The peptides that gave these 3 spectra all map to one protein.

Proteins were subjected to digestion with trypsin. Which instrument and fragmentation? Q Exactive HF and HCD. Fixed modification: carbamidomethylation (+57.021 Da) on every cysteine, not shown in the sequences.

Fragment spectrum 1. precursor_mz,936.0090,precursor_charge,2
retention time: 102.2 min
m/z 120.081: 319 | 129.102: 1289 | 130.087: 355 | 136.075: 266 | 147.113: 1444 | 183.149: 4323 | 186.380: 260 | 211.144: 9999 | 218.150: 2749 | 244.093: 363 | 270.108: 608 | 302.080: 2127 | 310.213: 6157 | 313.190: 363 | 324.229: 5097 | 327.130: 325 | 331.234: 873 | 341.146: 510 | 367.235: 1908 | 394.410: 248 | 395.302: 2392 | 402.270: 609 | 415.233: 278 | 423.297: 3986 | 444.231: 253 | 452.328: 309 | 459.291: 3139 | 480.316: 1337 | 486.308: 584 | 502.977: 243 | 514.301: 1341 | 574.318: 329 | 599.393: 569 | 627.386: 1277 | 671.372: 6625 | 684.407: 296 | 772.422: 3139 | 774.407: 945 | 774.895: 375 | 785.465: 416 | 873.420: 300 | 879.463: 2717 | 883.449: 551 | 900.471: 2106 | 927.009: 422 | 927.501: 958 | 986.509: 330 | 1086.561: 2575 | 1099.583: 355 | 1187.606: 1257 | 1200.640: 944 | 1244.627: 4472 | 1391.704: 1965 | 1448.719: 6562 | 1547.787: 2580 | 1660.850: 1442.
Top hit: IPIVGFGTWQTPDGAIAK [0.99]
Marked peaks: {"147.113": "y1", "218.150": "y2", "331.234": "y3", "402.270": "y4", "459.291": "y5", "574.318": "y6", "671.372": "y7", "772.422": "y8", "900.471": "y9", "1086.561": "y10", "1187.606": "y11", "1244.627": "y12", "1391.704": "y13", "1448.719": "y14", "1547.787": "y15", "879.463": "y17^2", "211.144": "b2", "324.229": "b3", "423.297": "b4", "480.316": "b5", "627.386": "b6", "684.407": "b7", "1099.583": "b10", "1200.640": "b11", "129.102": "y1-H2O", "130.087": "y1-NH3", "883.449": "y9-NH3", "183.149": "a2", "395.302": "a4", "599.393": "a6", "927.009": "prec-H2O^2", "927.501": "prec-NH3^2", "244.093": "int(DGA)", "270.108": "int(PDG)", "310.213": "int(PIV)", "341.146": "int(PDGA)", "367.235": "int(PIVG)", "514.301": "int(PIVGF)", "120.081": "immonium F"}

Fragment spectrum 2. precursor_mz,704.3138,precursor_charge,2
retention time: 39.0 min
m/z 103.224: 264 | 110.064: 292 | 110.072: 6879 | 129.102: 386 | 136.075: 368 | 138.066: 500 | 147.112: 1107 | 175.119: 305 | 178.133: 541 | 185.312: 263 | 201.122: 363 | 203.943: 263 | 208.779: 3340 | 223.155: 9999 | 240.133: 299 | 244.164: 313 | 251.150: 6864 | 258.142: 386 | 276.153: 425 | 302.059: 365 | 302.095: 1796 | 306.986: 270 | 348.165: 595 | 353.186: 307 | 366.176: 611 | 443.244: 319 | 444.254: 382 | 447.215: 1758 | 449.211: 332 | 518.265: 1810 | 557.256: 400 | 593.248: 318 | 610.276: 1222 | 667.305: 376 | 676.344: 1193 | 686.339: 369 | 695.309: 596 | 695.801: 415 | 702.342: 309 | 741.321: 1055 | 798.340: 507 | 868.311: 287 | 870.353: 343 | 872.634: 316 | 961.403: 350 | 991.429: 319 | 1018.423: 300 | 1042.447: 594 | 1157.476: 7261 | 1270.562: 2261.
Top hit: HIDTAEMYGNEK [0.99]
Marked peaks: {"147.112": "y1", "276.153": "y2", "447.215": "y4", "610.276": "y5", "741.321": "y6", "870.353": "y7", "1042.447": "y9", "1157.476": "y10", "1270.562": "y11", "251.150": "b2", "366.176": "b3", "667.305": "b6", "798.340": "b7", "961.403": "b8", "1018.423": "b9", "129.102": "y1-H2O", "258.142": "y2-H2O", "593.248": "y5-NH3", "348.165": "b3-H2O", "449.211": "b4-H2O", "223.155": "a2", "695.309": "prec-H2O^2", "695.801": "prec-NH3^2", "110.072": "immonium H", "136.075": "immonium Y"}

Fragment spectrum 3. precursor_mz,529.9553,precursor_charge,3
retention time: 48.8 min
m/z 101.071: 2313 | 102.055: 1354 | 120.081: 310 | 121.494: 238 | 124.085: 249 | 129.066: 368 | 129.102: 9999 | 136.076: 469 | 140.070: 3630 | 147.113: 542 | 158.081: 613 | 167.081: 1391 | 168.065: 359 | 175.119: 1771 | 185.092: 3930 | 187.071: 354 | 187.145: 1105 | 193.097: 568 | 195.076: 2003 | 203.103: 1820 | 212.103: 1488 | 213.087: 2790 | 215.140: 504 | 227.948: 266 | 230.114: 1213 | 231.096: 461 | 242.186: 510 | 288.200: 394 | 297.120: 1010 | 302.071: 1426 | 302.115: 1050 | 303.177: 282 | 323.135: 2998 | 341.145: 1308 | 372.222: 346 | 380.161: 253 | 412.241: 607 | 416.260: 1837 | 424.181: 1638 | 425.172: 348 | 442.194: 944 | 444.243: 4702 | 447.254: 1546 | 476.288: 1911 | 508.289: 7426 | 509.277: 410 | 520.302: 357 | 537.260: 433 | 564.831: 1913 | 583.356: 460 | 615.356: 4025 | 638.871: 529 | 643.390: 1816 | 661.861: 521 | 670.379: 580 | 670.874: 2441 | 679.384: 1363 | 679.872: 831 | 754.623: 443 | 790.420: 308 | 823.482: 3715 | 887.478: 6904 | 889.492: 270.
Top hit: ETQTIKPM(ox)INQIR [0.99]
Marked peaks: {"175.119": "y1", "288.200": "y2", "416.260": "y3", "643.390": "y5", "790.420": "y6", "887.478": "y7", "444.243": "y7^2", "508.289": "y8^2", "564.831": "y9^2", "615.356": "y10^2", "679.384": "y11^2", "231.096": "b2", "823.482": "y7-CH4SO", "412.241": "y7-CH4SO^2", "476.288": "y8-CH4SO^2", "583.356": "y10-CH4SO^2", "670.379": "y11-H2O^2", "670.874": "y11-NH3^2", "213.087": "b2-H2O", "341.145": "b3-H2O", "442.194": "b4-H2O", "102.055": "a1", "203.103": "a2", "187.145": "int(TI-CO)", "212.103": "int(TQ-H2O)", "215.140": "int(TI)", "230.114": "int(TQ)", "242.186": "int(IK)", "101.071": "immonium Q"}

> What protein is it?
2,5-diketo-D-gluconic acid reductase (BSQ49_11720, A0A3S6QRQ7, Liquorilactobacillus hordei).

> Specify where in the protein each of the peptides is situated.
IPIVGFGTWQTPDGAIAK (16-33), HIDTAEMYGNEK (46-57), ETQTIKPMINQIR (161-173).

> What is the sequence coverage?
43 of 284 residues, which is 15%.